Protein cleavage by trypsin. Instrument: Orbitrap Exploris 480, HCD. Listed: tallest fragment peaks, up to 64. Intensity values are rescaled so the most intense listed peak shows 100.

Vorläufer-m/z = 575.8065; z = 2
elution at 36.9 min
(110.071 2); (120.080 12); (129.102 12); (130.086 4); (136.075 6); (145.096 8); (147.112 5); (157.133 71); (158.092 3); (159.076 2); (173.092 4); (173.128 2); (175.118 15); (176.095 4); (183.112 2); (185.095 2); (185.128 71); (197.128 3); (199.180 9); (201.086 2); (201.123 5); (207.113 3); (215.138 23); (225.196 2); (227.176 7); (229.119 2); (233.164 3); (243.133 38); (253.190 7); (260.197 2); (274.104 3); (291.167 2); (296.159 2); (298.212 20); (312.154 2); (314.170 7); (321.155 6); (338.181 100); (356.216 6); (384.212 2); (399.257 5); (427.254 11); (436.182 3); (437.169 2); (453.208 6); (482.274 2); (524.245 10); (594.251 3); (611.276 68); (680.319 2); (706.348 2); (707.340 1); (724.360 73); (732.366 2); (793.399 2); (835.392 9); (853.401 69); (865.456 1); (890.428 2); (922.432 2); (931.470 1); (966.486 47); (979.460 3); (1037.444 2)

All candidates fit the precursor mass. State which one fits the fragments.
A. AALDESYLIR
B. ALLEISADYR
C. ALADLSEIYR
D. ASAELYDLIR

The answer is ALLEISADYR, option B. How many b and y ions does each candidate match? 1 for A, 11 for B, 4 for C and 2 for D.

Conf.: 99%
Peaks accounted for: 136.075 [imm(Y)], 157.133 [a2], 158.092 [y1-NH3], 159.076 [internal SA], 173.128 [internal IS-CO], 175.118 [y1], 183.112 [internal IS-H2O], 185.128 [b2], 199.180 [internal LL-CO], 201.123 [internal IS], 215.138 [internal LE-CO], 227.176 [internal LL], 243.133 [internal LE], 274.104 [internal SAD], 298.212 [b3], 321.155 [y2-NH3], 338.181 [y2], 356.216 [internal LLE], 399.257 [a4], 427.254 [b4], 436.182 [y3-NH3], 453.208 [y3], 524.245 [y4], 594.251 [y5-NH3], 611.276 [y5], 706.348 [y6-H2O], 707.340 [y6-NH3], 724.360 [y6], 835.392 [y7-H2O], 853.401 [y7], 966.486 [y8]